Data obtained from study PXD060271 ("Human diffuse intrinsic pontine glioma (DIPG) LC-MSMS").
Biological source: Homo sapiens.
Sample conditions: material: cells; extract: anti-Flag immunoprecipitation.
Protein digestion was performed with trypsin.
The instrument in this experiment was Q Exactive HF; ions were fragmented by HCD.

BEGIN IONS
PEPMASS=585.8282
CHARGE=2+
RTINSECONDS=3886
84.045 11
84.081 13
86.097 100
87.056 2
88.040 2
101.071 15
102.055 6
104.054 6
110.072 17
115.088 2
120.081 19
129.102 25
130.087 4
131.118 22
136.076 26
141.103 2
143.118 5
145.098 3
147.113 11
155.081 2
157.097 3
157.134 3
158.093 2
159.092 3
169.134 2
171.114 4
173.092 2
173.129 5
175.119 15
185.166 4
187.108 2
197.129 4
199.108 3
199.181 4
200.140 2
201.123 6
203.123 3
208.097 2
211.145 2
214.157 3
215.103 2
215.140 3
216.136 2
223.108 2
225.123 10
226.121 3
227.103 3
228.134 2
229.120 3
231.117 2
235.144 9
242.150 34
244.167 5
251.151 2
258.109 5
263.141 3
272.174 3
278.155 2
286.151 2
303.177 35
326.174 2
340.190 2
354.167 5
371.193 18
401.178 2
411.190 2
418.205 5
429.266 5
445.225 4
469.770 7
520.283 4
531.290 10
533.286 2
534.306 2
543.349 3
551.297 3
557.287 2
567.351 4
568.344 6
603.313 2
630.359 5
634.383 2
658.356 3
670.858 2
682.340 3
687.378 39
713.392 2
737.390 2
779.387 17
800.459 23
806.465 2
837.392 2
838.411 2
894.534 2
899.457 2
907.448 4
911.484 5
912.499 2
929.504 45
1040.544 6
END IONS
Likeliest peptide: LQEIGVLDQR (99%)
Mods: none
Chemical formula: C50H87N15O17
Precursor mass error: +1.2 ppm
Matched intensity: 59%
Backbone bonds with an ion: 8 of 9
Organism: Homo sapiens
Neutral mass: 1169.642 Da
Cleavage: one end was not made by the enzyme
Residues whose order the peaks leave open: L1-Q2
Peaks accounted for: {"y1": 175.119, "y2": 303.177, "y3": 418.205, "y4": 531.290, "y5": 630.359, "y6": 687.378, "y7": 800.459, "y8": 929.504, "b2": 242.150, "b3": 371.193, "y1-NH3": 158.093, "y2-NH3": 286.151, "y3-NH3": 401.178, "y9-NH3": 1040.544, "y9-H2O 2+": 520.283, "b2-NH3": 225.123, "b3-NH3": 354.167, "a2": 214.157, "GV-CO internal": 129.102, "IG-CO internal": 143.118, "GV internal": 157.097, "IG internal": 171.114, "LD-CO internal": 201.123, "LD internal": 229.120, "QE internal": 258.109, "immonium E-H2O": 84.045, "immonium L/I": 86.097, "immonium D": 88.040, "immonium Q": 101.071, "immonium E": 102.055}